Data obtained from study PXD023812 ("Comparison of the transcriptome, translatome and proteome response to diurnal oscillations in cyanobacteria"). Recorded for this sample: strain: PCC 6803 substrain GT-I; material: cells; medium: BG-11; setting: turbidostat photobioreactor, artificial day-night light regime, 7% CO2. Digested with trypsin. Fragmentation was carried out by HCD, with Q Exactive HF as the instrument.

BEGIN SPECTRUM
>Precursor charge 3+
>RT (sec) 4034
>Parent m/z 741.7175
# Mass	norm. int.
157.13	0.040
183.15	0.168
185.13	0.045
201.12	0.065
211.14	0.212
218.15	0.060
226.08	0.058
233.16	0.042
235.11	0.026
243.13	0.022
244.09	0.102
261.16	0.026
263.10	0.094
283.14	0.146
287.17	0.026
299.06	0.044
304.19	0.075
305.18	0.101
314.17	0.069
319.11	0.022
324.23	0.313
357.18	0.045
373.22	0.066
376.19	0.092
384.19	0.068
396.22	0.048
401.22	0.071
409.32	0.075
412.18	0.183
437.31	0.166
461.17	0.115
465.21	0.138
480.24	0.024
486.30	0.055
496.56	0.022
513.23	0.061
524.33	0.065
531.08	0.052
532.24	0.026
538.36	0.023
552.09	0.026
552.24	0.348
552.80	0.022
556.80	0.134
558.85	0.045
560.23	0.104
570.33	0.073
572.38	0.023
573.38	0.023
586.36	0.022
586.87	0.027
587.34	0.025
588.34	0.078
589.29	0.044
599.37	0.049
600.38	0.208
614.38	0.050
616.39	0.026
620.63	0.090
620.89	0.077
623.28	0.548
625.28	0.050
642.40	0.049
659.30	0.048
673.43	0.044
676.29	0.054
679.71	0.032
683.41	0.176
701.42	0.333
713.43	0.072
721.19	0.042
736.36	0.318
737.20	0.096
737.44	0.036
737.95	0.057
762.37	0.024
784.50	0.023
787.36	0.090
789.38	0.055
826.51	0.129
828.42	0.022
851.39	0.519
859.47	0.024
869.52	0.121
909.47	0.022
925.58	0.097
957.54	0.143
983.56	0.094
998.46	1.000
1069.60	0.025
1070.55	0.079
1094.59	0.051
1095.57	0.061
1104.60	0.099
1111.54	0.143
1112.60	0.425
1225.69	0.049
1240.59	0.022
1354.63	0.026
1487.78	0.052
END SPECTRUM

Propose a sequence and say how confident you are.
PLLIYTPANEIFDIASC[+57.0215]SAK (confidence 0.99)

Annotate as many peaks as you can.
218.15 = y2, 305.18 = y3, 465.21 = y4, 552.24 = y5, 623.28 = y6, 736.36 = y7, 851.39 = y8, 998.46 = y9, 1111.54 = y10, 1240.59 = y11, 1354.63 = y12, 211.14 = b2, 324.23 = b3, 437.31 = b4, 600.38 = b5, 701.42 = b6, 869.52 = b8, 983.56 = b9, 1112.60 = b10, 1225.69 = b11, 1487.78 = b13, 201.12 = y2-NH3, 287.17 = y3-H2O, 683.41 = b6-H2O, 1094.59 = b10-H2O, 1095.57 = b10-NH3, 183.15 = a2, 409.32 = a4, 572.38 = a5, 673.43 = a6, 157.13 = internal-IA-CO, 185.13 = internal-IA, 226.08 = internal-NE-H2O, 233.16 = internal-IF-CO, 235.11 = internal-FD-CO, 243.13 = internal-EI, 244.09 = internal-NE, 261.16 = internal-IF, 263.10 = internal-FD, 283.14 = internal-PAN, 319.11 = internal-ASC[+57.0215], 357.18 = internal-NEI, 376.19 = internal-IFD, 384.19 = internal-TPAN, 412.18 = internal-PANE

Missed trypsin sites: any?
Count: 0.

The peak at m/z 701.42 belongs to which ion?
It is b6 at m/z 701.42: the first 6 residues (PLLIYT), charge 1+.

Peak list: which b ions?
b2, b3, b4, b5, b6, b8, b9, b10, b11 and b13.